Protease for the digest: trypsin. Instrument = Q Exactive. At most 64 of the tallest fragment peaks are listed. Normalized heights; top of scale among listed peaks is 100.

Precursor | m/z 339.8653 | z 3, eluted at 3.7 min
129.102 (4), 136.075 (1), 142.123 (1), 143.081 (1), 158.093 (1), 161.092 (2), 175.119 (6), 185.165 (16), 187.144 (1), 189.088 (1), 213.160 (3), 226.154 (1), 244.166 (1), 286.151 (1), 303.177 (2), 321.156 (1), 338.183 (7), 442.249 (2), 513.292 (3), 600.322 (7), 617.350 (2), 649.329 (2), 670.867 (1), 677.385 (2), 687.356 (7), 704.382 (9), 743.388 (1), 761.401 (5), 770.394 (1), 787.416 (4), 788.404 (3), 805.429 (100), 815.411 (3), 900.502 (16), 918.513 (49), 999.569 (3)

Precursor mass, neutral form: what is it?
Computed: 1016.574 Da. Method: (m/z − 1.00728) × 3.

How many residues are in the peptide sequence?
Its length is 9 residues.

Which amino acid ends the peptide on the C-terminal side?
R, arginine.

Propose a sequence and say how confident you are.
  VLTSSARQR - almost certain, 99%

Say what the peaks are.
- 158.09: y1-NH3
- 161.09: int. TS-CO
- 175.12: y1
- 185.17: a2
- 189.09: int. TS
- 213.16: b2
- 286.15: y2-NH3
- 303.18: y2
- 442.25: y3-NH3
- 513.29: y4-NH3
- 600.32: y5-NH3
- 617.35: y5
- 687.36: y6-NH3
- 704.38: y6
- 787.42: y7-H2O
- 788.40: y7-NH3
- 805.43: y7
- 900.50: y8-H2O
- 918.51: y8

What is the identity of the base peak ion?
Assignment for m/z 805.429: y7, i.e. the last 7 residues (TSSARQR), charge 1+.

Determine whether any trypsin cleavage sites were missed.
1, after R7.